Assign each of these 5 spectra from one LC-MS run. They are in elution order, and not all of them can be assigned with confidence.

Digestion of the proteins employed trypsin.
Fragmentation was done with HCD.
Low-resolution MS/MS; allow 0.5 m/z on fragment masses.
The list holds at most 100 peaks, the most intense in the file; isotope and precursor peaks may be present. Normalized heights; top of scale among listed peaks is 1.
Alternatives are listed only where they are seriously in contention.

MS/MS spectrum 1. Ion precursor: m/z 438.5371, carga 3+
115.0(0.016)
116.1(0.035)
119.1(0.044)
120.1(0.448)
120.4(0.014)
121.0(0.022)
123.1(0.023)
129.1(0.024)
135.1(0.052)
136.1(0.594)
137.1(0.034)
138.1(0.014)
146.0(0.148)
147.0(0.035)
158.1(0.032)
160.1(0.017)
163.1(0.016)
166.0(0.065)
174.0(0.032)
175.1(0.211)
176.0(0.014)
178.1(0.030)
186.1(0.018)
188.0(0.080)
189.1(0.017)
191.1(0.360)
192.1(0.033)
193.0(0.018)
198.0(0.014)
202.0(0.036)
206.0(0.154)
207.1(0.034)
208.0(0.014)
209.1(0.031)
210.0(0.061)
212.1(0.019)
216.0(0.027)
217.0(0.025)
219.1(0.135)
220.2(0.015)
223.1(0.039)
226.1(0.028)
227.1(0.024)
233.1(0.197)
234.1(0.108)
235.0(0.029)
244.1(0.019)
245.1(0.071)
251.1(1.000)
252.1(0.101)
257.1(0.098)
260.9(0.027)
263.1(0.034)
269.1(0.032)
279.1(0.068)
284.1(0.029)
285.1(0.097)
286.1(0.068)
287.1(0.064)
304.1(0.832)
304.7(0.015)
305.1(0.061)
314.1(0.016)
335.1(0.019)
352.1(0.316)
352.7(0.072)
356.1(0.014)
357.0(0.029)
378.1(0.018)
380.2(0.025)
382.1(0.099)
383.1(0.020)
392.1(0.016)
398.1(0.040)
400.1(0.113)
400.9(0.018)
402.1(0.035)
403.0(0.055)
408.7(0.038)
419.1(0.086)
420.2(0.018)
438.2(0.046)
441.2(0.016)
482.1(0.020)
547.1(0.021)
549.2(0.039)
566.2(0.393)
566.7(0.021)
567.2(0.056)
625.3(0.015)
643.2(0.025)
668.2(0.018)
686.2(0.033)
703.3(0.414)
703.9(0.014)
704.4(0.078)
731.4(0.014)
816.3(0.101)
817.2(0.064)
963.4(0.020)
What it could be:
1. DYAFIHFDER via the M+1 peak - 0.90
What each peak is:
175.1,y1
304.1,y2
419.1,y3
566.2,y4
703.3,y5
352.1,y5(2+)
816.3,y6
408.7,y6(2+)
279.1,b2
158.1,y1-NH3
402.1,y3-NH3
549.2,y4-NH3
251.1,a2
120.1,imm. F
136.1,imm. Y
420.2,y3+i
817.2,y6+i

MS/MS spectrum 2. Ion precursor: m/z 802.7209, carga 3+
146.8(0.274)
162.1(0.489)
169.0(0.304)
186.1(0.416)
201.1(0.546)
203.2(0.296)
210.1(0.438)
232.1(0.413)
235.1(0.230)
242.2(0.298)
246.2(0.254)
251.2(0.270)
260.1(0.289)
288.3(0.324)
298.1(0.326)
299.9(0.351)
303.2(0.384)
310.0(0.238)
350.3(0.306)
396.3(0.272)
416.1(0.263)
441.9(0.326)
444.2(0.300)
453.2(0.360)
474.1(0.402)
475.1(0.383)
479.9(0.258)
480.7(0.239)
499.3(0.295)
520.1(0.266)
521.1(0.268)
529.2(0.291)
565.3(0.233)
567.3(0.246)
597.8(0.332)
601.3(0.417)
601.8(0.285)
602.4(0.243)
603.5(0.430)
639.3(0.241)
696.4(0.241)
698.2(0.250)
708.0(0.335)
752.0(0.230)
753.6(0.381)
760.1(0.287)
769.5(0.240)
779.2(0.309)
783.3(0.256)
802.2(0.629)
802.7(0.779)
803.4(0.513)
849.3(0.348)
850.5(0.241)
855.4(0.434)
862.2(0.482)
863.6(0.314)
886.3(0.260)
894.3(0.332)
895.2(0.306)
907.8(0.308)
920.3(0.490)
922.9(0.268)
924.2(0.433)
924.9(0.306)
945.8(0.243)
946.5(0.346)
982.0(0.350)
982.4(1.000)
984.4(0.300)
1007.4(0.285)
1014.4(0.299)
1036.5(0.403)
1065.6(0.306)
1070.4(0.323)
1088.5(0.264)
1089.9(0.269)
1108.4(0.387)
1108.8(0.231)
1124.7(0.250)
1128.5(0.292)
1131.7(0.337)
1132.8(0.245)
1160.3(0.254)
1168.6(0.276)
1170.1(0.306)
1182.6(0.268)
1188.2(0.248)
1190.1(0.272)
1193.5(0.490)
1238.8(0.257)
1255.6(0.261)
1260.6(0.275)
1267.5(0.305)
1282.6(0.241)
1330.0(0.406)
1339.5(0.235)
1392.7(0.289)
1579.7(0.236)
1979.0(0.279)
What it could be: no confident match

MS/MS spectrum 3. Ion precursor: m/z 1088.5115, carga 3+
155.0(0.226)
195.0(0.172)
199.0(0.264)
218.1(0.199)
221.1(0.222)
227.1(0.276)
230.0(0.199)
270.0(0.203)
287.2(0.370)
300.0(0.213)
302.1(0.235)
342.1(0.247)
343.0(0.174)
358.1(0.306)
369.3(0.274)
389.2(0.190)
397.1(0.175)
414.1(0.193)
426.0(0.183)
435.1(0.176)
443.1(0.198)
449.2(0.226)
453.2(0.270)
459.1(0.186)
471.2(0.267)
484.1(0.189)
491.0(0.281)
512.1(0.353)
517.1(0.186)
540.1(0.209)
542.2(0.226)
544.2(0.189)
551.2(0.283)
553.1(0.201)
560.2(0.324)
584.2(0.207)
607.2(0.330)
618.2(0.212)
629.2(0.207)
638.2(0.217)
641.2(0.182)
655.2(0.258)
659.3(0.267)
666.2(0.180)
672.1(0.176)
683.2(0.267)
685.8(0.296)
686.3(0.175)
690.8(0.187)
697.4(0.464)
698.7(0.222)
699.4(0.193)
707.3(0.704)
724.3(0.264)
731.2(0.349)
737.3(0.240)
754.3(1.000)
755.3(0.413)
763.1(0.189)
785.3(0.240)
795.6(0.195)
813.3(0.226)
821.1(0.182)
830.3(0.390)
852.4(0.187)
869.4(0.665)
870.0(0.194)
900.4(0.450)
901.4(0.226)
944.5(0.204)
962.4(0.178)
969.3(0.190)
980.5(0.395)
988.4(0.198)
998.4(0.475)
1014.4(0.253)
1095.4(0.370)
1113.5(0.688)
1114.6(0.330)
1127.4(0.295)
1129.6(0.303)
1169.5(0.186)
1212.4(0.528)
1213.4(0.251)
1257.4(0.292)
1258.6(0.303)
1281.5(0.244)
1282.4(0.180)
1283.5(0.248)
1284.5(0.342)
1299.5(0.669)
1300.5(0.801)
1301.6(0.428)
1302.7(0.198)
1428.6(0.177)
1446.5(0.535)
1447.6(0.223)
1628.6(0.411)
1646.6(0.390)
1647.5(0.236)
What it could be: none found

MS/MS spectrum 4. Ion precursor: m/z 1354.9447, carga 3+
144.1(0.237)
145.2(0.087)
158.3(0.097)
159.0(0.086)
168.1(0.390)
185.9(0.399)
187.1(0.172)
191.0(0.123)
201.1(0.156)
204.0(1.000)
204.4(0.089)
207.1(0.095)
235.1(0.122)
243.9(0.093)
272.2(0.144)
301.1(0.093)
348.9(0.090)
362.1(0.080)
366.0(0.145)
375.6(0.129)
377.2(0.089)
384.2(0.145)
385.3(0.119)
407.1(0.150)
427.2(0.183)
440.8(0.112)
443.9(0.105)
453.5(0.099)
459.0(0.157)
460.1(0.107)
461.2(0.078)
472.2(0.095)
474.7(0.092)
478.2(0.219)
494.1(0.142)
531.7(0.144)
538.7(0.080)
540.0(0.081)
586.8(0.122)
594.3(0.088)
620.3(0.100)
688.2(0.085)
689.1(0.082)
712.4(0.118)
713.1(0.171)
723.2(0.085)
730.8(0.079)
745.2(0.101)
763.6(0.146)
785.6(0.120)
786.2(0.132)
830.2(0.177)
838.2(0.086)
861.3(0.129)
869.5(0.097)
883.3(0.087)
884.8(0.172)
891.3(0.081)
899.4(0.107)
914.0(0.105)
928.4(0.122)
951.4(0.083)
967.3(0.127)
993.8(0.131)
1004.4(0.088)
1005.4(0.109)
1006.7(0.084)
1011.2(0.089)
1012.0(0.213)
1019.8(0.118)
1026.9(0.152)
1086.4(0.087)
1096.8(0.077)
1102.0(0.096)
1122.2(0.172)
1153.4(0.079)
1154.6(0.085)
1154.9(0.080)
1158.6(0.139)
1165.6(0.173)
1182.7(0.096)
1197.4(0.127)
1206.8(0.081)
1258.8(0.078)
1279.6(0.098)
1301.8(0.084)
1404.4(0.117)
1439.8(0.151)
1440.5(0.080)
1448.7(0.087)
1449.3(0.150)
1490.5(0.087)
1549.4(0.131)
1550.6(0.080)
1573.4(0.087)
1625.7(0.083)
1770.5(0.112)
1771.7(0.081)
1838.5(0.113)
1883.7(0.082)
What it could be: unidentified

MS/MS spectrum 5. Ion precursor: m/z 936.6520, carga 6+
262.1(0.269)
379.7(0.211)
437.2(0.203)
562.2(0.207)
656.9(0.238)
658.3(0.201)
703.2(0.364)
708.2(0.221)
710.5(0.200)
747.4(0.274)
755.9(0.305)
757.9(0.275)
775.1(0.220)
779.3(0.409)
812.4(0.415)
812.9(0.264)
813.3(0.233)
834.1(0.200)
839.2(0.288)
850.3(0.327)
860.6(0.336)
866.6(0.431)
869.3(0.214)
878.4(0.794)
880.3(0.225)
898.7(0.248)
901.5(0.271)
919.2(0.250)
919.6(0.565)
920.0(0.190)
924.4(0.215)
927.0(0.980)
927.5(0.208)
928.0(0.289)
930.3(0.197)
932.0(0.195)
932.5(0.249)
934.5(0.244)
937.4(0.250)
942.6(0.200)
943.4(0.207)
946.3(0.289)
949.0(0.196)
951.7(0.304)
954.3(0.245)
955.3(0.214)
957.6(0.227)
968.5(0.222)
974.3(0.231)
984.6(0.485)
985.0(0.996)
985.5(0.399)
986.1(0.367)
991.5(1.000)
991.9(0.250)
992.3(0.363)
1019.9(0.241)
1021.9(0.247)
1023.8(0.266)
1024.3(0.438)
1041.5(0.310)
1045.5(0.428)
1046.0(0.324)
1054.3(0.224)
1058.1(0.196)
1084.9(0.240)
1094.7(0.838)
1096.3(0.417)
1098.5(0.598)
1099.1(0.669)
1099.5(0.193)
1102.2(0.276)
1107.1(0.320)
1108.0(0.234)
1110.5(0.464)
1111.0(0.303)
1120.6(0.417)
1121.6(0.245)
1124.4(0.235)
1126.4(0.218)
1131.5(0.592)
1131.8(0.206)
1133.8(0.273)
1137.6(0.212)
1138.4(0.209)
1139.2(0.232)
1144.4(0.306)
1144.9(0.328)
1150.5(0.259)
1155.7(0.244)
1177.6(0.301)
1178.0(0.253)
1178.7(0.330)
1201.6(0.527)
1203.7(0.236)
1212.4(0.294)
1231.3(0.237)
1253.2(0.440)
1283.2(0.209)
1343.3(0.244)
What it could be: no reliable match